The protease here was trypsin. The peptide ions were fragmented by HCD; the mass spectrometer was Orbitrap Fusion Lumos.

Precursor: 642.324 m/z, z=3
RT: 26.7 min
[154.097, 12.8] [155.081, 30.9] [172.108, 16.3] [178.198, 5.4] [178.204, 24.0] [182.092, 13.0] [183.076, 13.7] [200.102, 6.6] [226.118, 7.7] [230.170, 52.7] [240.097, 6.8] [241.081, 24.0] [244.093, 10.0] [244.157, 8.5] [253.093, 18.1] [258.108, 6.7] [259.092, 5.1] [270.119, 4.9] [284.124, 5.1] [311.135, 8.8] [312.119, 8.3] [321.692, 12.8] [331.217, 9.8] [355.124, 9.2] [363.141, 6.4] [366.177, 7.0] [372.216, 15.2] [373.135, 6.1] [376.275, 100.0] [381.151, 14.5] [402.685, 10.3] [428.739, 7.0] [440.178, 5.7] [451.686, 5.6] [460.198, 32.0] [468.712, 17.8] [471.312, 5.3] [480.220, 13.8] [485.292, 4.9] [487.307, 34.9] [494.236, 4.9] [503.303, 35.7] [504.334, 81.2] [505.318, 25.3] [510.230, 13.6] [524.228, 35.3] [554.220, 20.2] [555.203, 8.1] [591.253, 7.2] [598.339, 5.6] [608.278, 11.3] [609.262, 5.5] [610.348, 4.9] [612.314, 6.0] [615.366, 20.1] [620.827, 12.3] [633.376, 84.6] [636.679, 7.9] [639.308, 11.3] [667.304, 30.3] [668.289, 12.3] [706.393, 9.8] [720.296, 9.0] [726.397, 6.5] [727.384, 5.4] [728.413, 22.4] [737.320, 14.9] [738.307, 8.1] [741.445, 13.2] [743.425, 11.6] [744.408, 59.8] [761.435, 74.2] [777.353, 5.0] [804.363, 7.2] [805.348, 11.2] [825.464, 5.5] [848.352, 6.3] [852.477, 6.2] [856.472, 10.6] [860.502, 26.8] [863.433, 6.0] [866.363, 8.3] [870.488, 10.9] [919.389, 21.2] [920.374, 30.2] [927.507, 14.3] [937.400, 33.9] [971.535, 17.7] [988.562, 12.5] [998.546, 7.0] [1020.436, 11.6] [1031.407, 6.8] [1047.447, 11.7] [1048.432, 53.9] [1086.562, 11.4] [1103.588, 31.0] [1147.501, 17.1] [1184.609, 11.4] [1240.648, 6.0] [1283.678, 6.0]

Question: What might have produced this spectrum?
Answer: QAEENLHDQVQEQK[+229.1629] (99%)

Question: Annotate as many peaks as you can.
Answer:
  376.275 y1
  633.376 y3
  504.334 y2
  761.435 y4
  744.408 y4-NH3
  1048.432 b9-NH3
  230.170 whole tag
  524.228 b9-H2O^2
  487.307 y2-NH3
  937.400 b8
  460.198 b8-H2O^2
  1103.588 y7
  667.304 b6-H2O
  920.374 b8-NH3
  860.502 y5
  241.081 int(EE-H2O)
  919.389 b8-H2O
  554.220 b5-H2O
  615.366 y3-H2O
  253.093 int(HD)
  971.535 y6-NH3
  1147.501 b10-NH3
  172.108 a2
  372.216 y4-H2O^2
  381.151 int(HDQ)
  480.220 int(NLHD)
  183.076 b2-NH3
  182.092 b2-H2O
  988.562 y6
  668.289 b6-NH3
  620.827 y8^2
  1047.447 b9-H2O
  743.425 y4-H2O
  1086.562 y7-NH3
  805.348 b7-NH3
  402.685 b7-H2O^2
  244.093 int(EN)
  355.124 int(EEN-H2O)
  311.135 b3-H2O
  244.157 y2-NH3^2
  312.119 b3-NH3
  555.203 b5-NH3
  804.363 b7-H2O
  366.177 int(LHD)
  240.097 int(QE-H2O)
  258.108 int(QE)
  200.102 b2
  373.135 int(EEN)
  612.314 y8-NH3^2
  863.433 y12^2
  1240.648 y8
  440.178 b4-H2O
  259.092 int(EE)
  494.236 int(ENLH)

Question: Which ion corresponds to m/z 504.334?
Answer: The annotation at m/z 504.334 is y2, which stands for the last 2 residues (QK), charge 1+.